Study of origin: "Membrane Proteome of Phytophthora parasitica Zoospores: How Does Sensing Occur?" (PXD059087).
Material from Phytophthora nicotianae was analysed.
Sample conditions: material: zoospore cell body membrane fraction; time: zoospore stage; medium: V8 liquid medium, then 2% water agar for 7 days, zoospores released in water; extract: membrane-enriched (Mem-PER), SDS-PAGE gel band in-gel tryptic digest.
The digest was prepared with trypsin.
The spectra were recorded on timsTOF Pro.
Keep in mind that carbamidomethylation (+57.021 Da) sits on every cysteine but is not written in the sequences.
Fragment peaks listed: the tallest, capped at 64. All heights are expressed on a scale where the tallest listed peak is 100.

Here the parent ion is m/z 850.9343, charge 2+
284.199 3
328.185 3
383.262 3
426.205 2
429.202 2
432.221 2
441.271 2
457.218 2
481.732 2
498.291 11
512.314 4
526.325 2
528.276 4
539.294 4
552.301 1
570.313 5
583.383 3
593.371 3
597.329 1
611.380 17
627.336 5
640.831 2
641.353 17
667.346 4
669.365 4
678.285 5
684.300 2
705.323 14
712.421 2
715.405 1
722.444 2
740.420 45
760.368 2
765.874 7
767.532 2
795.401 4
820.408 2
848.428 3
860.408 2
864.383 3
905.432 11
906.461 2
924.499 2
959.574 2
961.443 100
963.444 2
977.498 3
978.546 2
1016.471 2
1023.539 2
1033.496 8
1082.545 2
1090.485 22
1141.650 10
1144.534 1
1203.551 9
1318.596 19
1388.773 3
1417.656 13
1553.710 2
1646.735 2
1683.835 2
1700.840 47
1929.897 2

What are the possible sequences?
AVLVDLEPSVCDEVR (0.99)

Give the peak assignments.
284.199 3 b3
328.185 3 internal-LVD
383.262 3 b4
426.205 2 ?
429.202 2 ?
432.221 2 ?
441.271 2 internal-LVDL
457.218 2 ?
481.732 2 ?
498.291 11 b5
512.314 4 ?
526.325 2 ?
528.276 4 ?
539.294 4 ?
552.301 1 ?
570.313 5 ?
583.383 3 a6
593.371 3 b6-H2O
597.329 1 ?
611.380 17 b6
627.336 5 ?
640.831 2 ?
641.353 17 ?
667.346 4 ?
669.365 4 ?
678.285 5 y5
684.300 2 ?
705.323 14 ?
712.421 2 a7
715.405 1 ?
722.444 2 ?
740.420 45 b7
760.368 2 ?
765.874 7 y13^2+
767.532 2 ?
795.401 4 ?
820.408 2 ?
848.428 3 ?
860.408 2 ?
864.383 3 y7
905.432 11 ?
906.461 2 ?
924.499 2 b9
959.574 2 ?
961.443 100 y8
963.444 2 ?
977.498 3 ?
978.546 2 ?
1016.471 2 ?
1023.539 2 ?
1033.496 8 ?
1082.545 2 ?
1090.485 22 y9
1141.650 10 ?
1144.534 1 ?
1203.551 9 y10
1318.596 19 y11
1388.773 3 ?
1417.656 13 y12
1553.710 2 ?
1646.735 2 ?
1683.835 2 ?
1700.840 47 precursor
1929.897 2 ?

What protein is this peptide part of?
Tubulin alpha chain (AM588_10004320, A0A0W8DC56), residues 65 to 79 (other genes whose proteins hold it: 12).

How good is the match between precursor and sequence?
We calculate m/z 850.9298, so the error is +5.3 ppm.